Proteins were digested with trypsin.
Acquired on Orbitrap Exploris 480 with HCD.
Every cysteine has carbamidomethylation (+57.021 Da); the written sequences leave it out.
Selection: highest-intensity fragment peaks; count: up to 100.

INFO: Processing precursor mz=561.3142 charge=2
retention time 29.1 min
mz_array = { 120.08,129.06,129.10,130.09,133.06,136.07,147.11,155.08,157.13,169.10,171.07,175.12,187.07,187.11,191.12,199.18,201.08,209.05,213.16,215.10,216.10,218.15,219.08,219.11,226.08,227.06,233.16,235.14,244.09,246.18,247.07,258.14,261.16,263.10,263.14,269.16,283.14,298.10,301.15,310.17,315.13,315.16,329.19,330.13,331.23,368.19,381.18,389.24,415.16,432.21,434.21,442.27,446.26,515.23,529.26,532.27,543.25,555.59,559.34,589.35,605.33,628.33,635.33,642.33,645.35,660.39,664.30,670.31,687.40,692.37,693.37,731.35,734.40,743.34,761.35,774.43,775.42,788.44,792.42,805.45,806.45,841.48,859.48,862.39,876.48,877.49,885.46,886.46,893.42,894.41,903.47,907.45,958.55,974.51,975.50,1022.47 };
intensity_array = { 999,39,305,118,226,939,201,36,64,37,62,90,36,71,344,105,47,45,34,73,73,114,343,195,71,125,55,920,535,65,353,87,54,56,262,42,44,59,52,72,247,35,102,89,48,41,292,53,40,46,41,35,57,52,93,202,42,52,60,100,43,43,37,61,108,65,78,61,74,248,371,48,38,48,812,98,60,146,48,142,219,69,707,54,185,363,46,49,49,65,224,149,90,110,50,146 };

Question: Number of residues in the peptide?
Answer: The peptide is 10 residues long.

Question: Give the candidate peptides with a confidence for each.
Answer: YVATQLDIAK (99%)

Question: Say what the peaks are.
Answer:
147.11 y1
218.15 y2
331.23 y3
446.26 y4
559.34 y5
687.40 y6
788.44 y7
859.48 y8
958.55 y9
263.14 b2
129.10 y1-H2O
130.09 y1-NH3
841.48 y8-H2O
886.46 b8-H2O
235.14 a2
301.15 internal-ATQ
136.07 immonium Y